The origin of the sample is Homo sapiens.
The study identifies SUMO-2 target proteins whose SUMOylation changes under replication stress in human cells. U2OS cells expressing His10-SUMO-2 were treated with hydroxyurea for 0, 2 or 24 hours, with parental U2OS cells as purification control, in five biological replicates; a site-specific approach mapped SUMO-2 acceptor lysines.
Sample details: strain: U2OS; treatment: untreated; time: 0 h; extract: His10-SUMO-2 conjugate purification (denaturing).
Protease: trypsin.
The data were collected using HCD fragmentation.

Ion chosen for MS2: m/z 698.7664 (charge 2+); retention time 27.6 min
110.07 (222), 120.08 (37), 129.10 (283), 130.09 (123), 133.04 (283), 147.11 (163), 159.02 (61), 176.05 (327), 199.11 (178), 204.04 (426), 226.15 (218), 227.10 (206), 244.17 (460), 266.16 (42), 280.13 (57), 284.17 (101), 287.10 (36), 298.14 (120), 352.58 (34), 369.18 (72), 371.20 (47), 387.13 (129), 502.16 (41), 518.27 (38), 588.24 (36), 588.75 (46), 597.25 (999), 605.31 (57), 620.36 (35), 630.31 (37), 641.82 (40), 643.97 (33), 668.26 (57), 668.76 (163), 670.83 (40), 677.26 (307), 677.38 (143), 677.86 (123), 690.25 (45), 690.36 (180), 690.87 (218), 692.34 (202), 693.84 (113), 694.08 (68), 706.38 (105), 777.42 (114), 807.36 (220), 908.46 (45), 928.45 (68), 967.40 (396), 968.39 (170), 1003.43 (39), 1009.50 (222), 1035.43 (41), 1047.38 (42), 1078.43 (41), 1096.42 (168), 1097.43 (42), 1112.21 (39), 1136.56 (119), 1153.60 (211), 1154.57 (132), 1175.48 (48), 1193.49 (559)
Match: [Carbamyl]-C[Carbamidomethyl]PEC[Carbamidomethyl]DSSFSHK (very strong)
Theoretical neutral mass: 1395.5184 Da | Error: -0.1 ppm | Protein's organism: Homo sapiens
Matched peaks:
  110.07 imm H
  120.08 imm F
  129.10 y1-H2O+
  130.09 y1-NH3+
  133.04 imm C(cam)
  147.11 y1+
  176.05 a1+
  199.11 internal PE-CO
  204.04 b1+
  227.10 internal PE
  266.16 y2-H2O+
  284.17 y2+
  371.20 y3+
  387.13 internal PEC[Carbamidomethyl]
  502.16 internal PEC[Carbamidomethyl]D
  518.27 y4+
  588.24 y10-H2O++
  597.25 y10++
  605.31 y5+
  690.25 precursor-NH3++
  692.34 y6+
  807.36 y7+
  967.40 y8+
  1078.43 y9-H2O+
  1096.42 y9+
  1175.48 y10-H2O+
  1193.49 y10+